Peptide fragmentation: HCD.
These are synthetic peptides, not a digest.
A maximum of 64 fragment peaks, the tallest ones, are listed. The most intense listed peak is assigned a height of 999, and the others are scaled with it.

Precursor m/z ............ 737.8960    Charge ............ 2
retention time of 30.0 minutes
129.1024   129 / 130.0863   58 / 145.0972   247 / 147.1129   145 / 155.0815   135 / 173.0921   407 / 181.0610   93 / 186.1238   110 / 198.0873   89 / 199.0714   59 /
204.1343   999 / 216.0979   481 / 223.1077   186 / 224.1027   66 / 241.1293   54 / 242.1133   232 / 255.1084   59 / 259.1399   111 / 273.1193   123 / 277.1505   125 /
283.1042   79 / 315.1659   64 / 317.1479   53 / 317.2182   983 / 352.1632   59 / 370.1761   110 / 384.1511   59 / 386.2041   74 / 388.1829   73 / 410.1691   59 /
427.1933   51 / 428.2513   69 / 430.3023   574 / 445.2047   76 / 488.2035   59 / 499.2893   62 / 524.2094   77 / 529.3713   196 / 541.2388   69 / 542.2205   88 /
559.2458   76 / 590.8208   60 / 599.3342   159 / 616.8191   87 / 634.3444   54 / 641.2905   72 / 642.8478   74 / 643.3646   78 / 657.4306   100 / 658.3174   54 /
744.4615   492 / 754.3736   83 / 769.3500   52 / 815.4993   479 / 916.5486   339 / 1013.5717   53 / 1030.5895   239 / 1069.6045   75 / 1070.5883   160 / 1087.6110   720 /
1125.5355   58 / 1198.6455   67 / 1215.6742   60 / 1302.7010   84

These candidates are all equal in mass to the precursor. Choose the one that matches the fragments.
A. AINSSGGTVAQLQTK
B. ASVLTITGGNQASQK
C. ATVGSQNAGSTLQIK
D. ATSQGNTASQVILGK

It's D: ATSQGNTASQVILGK.

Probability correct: 0.99
Peaks accounted for: 147.1129 -> y1, 204.1343 -> y2, 317.2182 -> y3, 430.3023 -> y4, 529.3713 -> y5, 657.4306 -> y6, 744.4615 -> y7, 815.4993 -> y8, 916.5486 -> y9, 1030.5895 -> y10, 1087.6110 -> y11, 1215.6742 -> y12, 1302.7010 -> y13, 173.0921 -> b2, 388.1829 -> b4, 445.2047 -> b5, 559.2458 -> b6, 129.1024 -> y1-H2O, 130.0863 -> y1-NH3, 186.1238 -> y2-H2O, 1013.5717 -> y10-NH3, 1069.6045 -> y11-H2O, 1070.5883 -> y11-NH3, 1198.6455 -> y12-NH3, 599.3342 -> y12-H2O^2, 642.8478 -> y13-H2O^2, 155.0815 -> b2-H2O, 242.1133 -> b3-H2O, 370.1761 -> b4-H2O, 427.1933 -> b5-H2O, 541.2388 -> b6-H2O, 542.2205 -> b6-NH3, 145.0972 -> a2, 198.0873 -> internal SQ-H2O, 216.0979 -> internal SQ, 255.1084 -> internal SQG-H2O, 273.1193 -> internal SQG, 315.1659 -> internal SQV, 317.1479 -> internal TSQ, 386.2041 -> internal ASQV, 428.2513 -> internal SQVI